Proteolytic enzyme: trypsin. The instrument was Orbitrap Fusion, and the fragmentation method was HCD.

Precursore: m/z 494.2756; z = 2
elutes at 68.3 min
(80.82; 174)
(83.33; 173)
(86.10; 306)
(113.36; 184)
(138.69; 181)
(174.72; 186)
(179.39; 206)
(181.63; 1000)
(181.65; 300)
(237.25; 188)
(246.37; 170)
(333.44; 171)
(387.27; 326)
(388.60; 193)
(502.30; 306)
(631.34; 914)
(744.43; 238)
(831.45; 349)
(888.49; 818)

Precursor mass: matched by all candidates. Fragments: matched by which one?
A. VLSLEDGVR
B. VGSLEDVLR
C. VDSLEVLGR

Answer B: VGSLEDVLR. The matched b and y ions number 1 for A, 6 for B and 1 for C.

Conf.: firm, 99%
Fragment assignments: 631.34 -> y(5), 888.49 -> y(8), 831.45 -> y(7), 387.27 -> y(3), 86.10 -> immonium L/I, 502.30 -> y(4), 744.43 -> y(6)